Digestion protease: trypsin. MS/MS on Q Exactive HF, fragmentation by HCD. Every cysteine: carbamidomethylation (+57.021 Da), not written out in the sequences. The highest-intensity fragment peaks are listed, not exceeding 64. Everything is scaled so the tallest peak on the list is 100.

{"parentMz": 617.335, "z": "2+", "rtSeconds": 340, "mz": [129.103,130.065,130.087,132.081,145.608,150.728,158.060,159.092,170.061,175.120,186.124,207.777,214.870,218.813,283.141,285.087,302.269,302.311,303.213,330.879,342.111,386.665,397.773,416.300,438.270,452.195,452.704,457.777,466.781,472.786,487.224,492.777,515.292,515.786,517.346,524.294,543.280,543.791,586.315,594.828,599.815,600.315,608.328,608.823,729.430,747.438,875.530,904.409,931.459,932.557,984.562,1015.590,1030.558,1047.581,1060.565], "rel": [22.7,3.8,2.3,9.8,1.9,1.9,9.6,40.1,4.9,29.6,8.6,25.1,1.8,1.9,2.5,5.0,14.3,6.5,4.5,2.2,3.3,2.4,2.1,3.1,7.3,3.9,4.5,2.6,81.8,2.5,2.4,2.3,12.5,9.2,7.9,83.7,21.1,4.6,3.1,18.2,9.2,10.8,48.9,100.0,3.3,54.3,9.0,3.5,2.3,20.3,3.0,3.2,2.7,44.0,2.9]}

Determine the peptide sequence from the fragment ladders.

Precursor neutral mass is 1232.655 Da (m/z 617.335, charge state 2+).

The y series is read from the C-terminus and starts from water plus a proton (19.018):
y1 175.120: +156.102 = R
y2 303.213: +128.093 = K
y3 416.300: +113.087 = L/I
y4 517.346: +101.046 = T
y6 747.438: +230.092 = a gap that fits E + T, or M + V (order open)
y7 875.530: +128.092 = K
y8 932.557: +57.027 = G
y9 1047.581: +115.024 = D
Remainder from the last y ion to MH+: 186.08 = W

From the N-terminus, the b series, with one proton (1.007) as its origin:
b ion 487.224: +486.217 = residues left unassigned
b ion 931.459: +444.235 = residues left unassigned
Taking water and the last b ion from MH+ leaves 284.19 = a gap that fits K + R (order open)

These singly charged ions give only part of the sequence: WDGK(230.092 Da)TLKR. L = Leu or Ile.

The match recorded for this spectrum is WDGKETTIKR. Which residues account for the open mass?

ET weighs 230.090, for the gap of 230.092.
Its calculated mass is 1232.651 Da, and the precursor gives 1232.655.

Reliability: 99%
Fragment annotation: precursor-NH3^2+ (608.823); y9^2+ (524.294); y8^2+ (466.781); y6 (747.438); precursor-H2O^2+ (608.328); y9 (1047.581); imm. W (159.092); y1 (175.120); y8 (932.557); y9-H2O^2+ (515.292); y9-NH3^2+ (515.786); y7 (875.530); internal-GK (186.124); y4 (517.346); y7^2+ (438.270); y2 (303.213); y6-H2O (729.430); y3 (416.300); y9-NH3 (1030.558); y8-H2O^2+ (457.777); b4 (487.224); b8 (931.459)